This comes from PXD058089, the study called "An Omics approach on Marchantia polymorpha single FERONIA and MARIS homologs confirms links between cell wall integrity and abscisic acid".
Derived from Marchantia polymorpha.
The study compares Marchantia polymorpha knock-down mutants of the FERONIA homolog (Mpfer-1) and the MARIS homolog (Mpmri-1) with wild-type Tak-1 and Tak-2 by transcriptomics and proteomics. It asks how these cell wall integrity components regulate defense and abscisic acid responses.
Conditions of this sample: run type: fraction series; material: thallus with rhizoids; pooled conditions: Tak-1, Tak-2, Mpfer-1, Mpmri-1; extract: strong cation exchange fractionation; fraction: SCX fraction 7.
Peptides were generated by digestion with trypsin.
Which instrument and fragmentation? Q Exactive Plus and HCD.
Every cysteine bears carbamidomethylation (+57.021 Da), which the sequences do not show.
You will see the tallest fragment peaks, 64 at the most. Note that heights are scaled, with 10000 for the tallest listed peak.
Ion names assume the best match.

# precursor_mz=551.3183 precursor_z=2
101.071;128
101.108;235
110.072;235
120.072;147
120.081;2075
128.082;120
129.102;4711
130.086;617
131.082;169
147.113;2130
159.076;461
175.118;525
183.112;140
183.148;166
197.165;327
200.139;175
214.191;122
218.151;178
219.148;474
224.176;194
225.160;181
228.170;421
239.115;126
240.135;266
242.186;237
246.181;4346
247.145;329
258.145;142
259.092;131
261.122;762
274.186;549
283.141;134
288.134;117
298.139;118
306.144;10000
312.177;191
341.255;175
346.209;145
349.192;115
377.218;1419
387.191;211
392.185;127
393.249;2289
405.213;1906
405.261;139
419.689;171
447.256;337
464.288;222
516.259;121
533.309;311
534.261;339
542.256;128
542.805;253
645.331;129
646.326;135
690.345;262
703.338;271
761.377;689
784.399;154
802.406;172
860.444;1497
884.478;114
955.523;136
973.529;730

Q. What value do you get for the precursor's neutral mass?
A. M = (m/z − 1.00728) × 2 = 1100.622 Da.

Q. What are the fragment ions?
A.
y1 +K 147.113
y2 +A 218.151
y3 +Q 346.209
y4 +T 447.256
y6 +NE 690.345
y7 +A 761.377
y8 +V 860.444
y9 +L 973.529
b2 +KL 242.186
b3 +V 341.255
b8 884.478
b9 +A 955.523
y1-H2O 129.102
y1-NH3 130.086
y2-H2O 200.139
b2-H2O 224.176
b2-NH3 225.160
a1 101.108
a2 214.191
parent-NH3(2+) 542.805
immonium Q 101.071

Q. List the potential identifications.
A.
* KLVANETQAK, probability 99%

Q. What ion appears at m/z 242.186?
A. It is b2 at m/z 242.186: the first 2 residues (KL), charge 1+.

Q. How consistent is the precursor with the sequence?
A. The calculated value is m/z 551.3168, and the resulting error is +2.8 ppm.

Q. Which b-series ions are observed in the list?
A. b2, b3, b8 and b9.